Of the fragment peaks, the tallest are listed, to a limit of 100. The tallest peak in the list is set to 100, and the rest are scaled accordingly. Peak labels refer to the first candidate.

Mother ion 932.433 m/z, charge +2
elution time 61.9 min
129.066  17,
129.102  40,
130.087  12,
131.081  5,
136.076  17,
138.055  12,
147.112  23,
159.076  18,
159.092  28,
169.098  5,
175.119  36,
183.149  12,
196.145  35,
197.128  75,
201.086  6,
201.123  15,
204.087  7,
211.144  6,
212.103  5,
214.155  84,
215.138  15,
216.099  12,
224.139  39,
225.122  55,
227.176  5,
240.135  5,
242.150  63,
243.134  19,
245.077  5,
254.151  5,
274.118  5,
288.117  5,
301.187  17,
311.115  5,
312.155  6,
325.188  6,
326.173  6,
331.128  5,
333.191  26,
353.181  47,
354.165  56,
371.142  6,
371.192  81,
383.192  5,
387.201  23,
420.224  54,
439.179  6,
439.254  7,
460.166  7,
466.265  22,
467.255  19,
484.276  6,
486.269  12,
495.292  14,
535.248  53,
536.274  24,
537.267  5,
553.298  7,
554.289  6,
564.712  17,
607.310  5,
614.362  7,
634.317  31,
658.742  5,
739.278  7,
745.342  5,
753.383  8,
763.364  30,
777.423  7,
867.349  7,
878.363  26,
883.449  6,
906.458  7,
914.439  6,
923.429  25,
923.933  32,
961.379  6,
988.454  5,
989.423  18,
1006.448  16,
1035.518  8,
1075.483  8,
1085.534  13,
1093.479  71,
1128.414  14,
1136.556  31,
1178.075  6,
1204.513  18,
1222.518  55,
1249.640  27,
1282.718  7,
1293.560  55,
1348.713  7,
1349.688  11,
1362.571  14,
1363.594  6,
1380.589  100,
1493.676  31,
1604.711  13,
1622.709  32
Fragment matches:
ion	m/z
y1	147.112
y2	333.191
y3	420.224
y4	535.248
y5	634.317
y6	763.364
y8	1006.448
y9	1093.479
y10	1222.518
y11	1293.560
y12	1380.589
y13	1493.676
y14	1622.709
b2	242.150
b3	371.192
b4	484.276
y1-H2O	129.102
y1-NH3	130.087
y6-H2O	745.342
y8-NH3	989.423
y10-H2O	1204.513
y12-H2O	1362.571
y14-H2O	1604.711
b2-H2O	224.139
b2-NH3	225.122
b3-H2O	353.181
b3-NH3	354.165
b4-H2O	466.265
b4-NH3	467.255
b5-H2O	553.298
b7-H2O	753.383
a2	214.155
prec-H2O²⁺	923.429
int SA-CO	131.081
int SA	159.076
int AE	201.086
int LS	201.123
int LE-CO	215.138
int SQ	216.099
int LE	243.134
int DE	245.077
int SW	274.118
int SAE	288.117
int ESQD	460.166
imm. W	159.092
prec-H2O²⁺+i	923.933
Ranked matches:
1. QLELSAESQDEVDSWK: 99%
Chemical formula: C79H122N20O32
Theoretical neutral mass: 1862.8534 Da
Explained intensity: 68%
Bonds covered: 13 of 15
Source protein: dynamin GTPase (DPMN_149681, A0A9D4J4X5)
Stretches of unproven order: Q1-L2, Q9-D10

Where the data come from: The sample under study is from Dreissena polymorpha. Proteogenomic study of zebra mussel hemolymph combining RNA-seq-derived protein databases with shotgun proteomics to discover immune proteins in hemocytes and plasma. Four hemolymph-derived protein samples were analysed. Digestion enzyme: trypsin. Acquired on Q Exactive.